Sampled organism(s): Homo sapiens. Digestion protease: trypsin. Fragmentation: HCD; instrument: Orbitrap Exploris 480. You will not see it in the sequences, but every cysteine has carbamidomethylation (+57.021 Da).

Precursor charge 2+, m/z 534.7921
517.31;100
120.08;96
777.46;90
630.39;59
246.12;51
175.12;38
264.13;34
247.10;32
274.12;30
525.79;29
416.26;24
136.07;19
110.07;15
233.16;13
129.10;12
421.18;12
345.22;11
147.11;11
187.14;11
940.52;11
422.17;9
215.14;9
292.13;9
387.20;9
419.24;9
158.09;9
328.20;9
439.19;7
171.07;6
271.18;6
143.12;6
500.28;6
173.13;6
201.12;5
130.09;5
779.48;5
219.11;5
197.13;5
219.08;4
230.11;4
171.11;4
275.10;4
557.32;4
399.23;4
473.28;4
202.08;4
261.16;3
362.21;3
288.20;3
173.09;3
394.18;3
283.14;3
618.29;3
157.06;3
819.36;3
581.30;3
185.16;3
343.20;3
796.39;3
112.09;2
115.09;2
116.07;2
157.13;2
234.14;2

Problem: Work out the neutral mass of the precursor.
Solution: Multiplying (m/z − 1.00728) by 2 gives a neutral mass of 1067.570 Da.

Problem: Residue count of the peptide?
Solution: The peptide has 9 residues.

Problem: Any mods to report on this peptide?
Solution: No, none to report.

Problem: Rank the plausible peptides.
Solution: QYFITAGLR, 99%

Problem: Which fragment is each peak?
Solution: 112.09 = imm. R-NH3; 120.08 = imm. F; 136.07 = imm. Y; 143.12 = int. GL-CO; 158.09 = y1-NH3; 171.11 = int. GL; 173.09 = int. TA; 175.12 = y1; 187.14 = int. IT-CO; 197.13 = int. IT-H2O; 215.14 = int. IT; 230.11 = int. TAG; 233.16 = int. FI-CO; 261.16 = int. FI; 264.13 = a2; 271.18 = y2-NH3; 274.12 = b2-H2O; 275.10 = b2-NH3; 288.20 = y2; 292.13 = b2; 328.20 = y3-NH3; 343.20 = int. ITAG; 345.22 = y3; 362.21 = int. FIT; 399.23 = y4-NH3; 416.26 = y4; 421.18 = b3-H2O; 422.17 = b3-NH3; 439.19 = b3; 500.28 = y5-NH3; 517.31 = y5; 525.79 = p-H2O²⁺; 630.39 = y6; 777.46 = y7; 940.52 = y8

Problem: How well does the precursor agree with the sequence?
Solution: The calculated m/z equals 534.7955; accordingly, the error equals -6.3 ppm.